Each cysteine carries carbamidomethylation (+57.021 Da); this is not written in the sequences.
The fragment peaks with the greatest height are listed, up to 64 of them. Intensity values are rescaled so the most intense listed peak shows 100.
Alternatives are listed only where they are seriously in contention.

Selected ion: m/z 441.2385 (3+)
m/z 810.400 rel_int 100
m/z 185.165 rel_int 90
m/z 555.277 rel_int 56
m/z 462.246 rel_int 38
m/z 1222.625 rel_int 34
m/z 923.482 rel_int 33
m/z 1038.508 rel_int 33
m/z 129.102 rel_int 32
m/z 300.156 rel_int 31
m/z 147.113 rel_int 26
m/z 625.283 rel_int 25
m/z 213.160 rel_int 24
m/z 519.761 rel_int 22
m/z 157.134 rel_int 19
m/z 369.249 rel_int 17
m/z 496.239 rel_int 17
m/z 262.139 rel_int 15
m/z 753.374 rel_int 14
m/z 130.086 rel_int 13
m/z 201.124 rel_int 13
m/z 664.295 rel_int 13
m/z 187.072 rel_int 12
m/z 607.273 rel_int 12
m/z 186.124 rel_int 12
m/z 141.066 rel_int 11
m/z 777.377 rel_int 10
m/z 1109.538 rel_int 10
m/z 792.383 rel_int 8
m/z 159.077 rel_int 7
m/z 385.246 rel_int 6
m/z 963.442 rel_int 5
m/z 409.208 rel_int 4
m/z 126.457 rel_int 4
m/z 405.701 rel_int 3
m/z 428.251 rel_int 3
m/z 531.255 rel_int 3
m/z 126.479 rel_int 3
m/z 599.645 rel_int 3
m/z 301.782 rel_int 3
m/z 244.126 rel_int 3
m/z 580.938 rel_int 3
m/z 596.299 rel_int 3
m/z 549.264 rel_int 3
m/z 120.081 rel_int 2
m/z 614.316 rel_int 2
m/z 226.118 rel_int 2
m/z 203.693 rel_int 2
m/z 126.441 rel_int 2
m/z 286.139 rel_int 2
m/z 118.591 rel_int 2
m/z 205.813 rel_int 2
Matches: {"VLADLGKESFDK": "99%"}
Theoretical neutral mass: 1320.6925 Da | Precursor error: +0.9 ppm | Backbone bonds with an ion: 11 of 11 | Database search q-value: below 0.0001 | Taxon: Sordaria macrospora | Precursor neutral mass: 1320.694 Da | Residues the ladder does not order: none
Identified fragments:
120.081  imm F
129.102  y1-H2O
130.086  y1-NH3
147.113  y1
159.077  int(AD-CO)
185.165  a2
186.124  int(GK)
187.072  int(AD)
213.160  b2
244.126  y2-H2O
262.139  y2
286.139  int(DLG)
300.156  int(LAD)
405.701  y7++
409.208  y3
428.251  int(LGKE)
462.246  y8++
496.239  y4
519.761  y9++
555.277  y10++
607.273  y5-H2O
625.283  y5
753.374  y6
792.383  y7-H2O
810.400  y7
923.482  y8
1038.508  y9
1109.538  y10
1222.625  y11

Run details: Sample from Sordaria macrospora. Sample details: strain: R19027 (wild type); genotype: wild type; genome: PRJNA391581; material: mycelium; time: 7 days; medium: BMM liquid medium; method: trypsin digestion, pH 8. Enzyme: trypsin.